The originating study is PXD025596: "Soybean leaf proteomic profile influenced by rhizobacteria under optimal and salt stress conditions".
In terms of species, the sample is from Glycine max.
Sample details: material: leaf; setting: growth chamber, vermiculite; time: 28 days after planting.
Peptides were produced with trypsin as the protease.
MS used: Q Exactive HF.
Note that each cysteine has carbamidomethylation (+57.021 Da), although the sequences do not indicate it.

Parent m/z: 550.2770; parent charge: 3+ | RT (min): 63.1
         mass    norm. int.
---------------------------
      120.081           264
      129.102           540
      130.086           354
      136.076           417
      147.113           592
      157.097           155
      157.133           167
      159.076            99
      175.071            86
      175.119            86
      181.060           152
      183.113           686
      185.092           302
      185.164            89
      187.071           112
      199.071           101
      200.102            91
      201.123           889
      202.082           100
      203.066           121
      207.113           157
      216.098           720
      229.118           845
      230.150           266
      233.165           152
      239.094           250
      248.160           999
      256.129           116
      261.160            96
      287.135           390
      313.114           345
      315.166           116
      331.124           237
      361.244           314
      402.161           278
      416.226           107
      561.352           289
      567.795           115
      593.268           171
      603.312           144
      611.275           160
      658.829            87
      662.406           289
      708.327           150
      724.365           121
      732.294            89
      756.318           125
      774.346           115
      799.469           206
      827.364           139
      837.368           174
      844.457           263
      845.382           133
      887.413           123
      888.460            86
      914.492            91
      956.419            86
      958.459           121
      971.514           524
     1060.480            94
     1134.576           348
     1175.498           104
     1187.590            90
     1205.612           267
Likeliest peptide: LDSQAYGDHTSIITK
Chance of being right: 99%
Mods: none | Formula: C71H113N19O26 | Theoretical neutral mass: 1647.8104 Da | Precursor error: -0.8 ppm | Bonds covered: 11 of 14 | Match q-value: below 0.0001 | Species: Glycine max | Measured neutral mass: 1647.809 Da | Residues the ladder does not order: L1-D2, S3-Q4, T10-S11
Peak annotations: y1 = 147.113; y2 = 248.160; y3 = 361.244; y6 = 662.406; y7 = 799.469; y8 = 914.492; y9 = 971.514; y10 = 1134.576; y10++ = 567.795; y11 = 1205.612; y11++ = 603.312; b2 = 229.118; b11 = 1175.498; y1-H2O = 129.102; y1-NH3 = 130.086; y2-H2O = 230.150; y12-NH3++ = 658.829; a2 = 201.123; internal DS-CO = 175.071; internal QA = 200.102; internal DS = 203.066; internal SQ = 216.098; internal SQA = 287.135; internal DSQ-H2O = 313.114; internal DSQ = 331.124; internal DSQA = 402.161; Imm-Y = 136.076